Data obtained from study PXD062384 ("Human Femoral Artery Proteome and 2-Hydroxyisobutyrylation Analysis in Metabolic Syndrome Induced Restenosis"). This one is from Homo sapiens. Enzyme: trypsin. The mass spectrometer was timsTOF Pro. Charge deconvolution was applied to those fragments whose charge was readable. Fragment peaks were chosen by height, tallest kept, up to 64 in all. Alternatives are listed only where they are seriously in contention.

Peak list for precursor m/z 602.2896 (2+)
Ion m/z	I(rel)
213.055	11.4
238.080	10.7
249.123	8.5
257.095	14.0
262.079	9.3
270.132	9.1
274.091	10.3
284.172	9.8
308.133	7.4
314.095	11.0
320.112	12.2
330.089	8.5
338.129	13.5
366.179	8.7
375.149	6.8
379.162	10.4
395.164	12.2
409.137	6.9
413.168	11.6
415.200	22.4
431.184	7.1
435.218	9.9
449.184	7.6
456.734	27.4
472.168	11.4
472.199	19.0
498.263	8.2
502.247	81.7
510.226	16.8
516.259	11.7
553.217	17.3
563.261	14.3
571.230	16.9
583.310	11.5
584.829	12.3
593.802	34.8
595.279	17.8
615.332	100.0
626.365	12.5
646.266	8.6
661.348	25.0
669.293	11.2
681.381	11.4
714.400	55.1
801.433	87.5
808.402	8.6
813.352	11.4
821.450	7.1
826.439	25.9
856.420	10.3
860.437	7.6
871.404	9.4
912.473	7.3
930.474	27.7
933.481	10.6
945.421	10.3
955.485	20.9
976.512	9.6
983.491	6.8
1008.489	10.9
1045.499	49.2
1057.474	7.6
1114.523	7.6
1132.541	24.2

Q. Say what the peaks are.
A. 284.17: y2 | 502.25: y4 | 615.33: y5 | 714.40: y6 | 801.43: y7 | 930.47: y8 | 1045.50: y9 | 1132.54: y10 | 1057.47: b10 | 912.47: y8-H2O | 456.73: y8-H2O^2 | 1114.52: y10-H2O | 472.17: b5-H2O | 571.23: b6-H2O

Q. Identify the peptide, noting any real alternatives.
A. ASDESVLSMHK
Probability: 0.99

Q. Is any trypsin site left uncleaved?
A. None.

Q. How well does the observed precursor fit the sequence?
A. By calculation the m/z is 602.2873, which means an error of +3.7 ppm.

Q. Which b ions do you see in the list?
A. b10.